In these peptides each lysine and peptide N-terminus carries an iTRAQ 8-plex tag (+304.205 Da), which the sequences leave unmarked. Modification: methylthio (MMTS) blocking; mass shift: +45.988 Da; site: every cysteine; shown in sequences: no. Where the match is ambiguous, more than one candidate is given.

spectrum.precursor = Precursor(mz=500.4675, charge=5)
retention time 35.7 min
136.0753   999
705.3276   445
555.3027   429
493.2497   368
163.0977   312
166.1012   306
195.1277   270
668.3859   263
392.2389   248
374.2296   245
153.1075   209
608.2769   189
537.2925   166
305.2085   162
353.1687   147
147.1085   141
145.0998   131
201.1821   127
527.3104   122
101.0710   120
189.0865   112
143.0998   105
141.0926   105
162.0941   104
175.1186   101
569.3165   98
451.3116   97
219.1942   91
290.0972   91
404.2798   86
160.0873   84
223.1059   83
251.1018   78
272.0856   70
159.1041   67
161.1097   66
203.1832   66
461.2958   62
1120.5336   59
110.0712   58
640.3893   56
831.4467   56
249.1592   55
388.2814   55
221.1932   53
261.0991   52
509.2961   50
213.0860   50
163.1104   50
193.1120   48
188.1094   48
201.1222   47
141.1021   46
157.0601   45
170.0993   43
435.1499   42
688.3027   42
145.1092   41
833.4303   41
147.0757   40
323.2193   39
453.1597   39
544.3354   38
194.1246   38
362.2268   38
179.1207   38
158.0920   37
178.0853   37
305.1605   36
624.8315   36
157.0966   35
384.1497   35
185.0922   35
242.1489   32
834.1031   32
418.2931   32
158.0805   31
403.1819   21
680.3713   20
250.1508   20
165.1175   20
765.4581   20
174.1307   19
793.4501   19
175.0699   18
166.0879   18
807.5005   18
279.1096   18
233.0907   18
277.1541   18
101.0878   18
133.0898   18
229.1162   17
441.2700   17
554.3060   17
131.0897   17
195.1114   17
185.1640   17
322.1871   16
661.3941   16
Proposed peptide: SYIYSSDLQKPDGNFR (confidence 99%)
Molecular formula: C98[13C]14H172N28[15N]2O34 | Theoretical neutral mass: 2497.3063 Da | Matched intensity: 55% | Neutral mass: 2497.301 Da
Peak assignments: 101.0710 -> immonium Q; 136.0753 -> immonium Y; 147.0757 -> internal SS-CO; 157.0601 -> internal SS-H2O; 158.0920 -> y1-NH3+; 175.0699 -> internal SS; 175.1186 -> y1+; 185.0922 -> internal PD-CO; 201.1222 -> internal DL-CO; 213.0860 -> internal PD; 223.1059 -> internal YS-CO; 229.1162 -> internal DL; 233.0907 -> internal YS-H2O; 242.1489 -> internal LQ; 249.1592 -> internal YI-CO; 251.1018 -> internal YS; 272.0856 -> internal SSD-H2O; 277.1541 -> internal YI; 290.0972 -> internal SSD; 305.1605 -> y2-NH3+; 305.2085 -> tag ion; 322.1871 -> y2+; 353.1687 -> y6++; 384.1497 -> internal PDGN; 392.2389 -> b1+; 403.1819 -> internal SSDL; 453.1597 -> internal YSSD; 493.2497 -> y4+; 527.3104 -> a2+; 537.2925 -> b2-H2O+; 555.3027 -> b2+; 569.3165 -> y7++; 608.2769 -> y5+; 624.8315 -> y8-NH3++; 640.3893 -> a3+; 668.3859 -> b3+; 688.3027 -> y6-NH3+; 705.3276 -> y6+; 831.4467 -> b4+; 1120.5336 -> b7+

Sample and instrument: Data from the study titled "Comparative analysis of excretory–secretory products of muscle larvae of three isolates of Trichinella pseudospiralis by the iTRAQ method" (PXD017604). The sample derives from Trichinella pseudospiralis. The sample: material: excretory-secretory products of muscle larvae; time: muscle larva stage; isolates mixed: USA, Australia, Russia (2 channels each). The digest was prepared with trypsin. MS used: Q Exactive.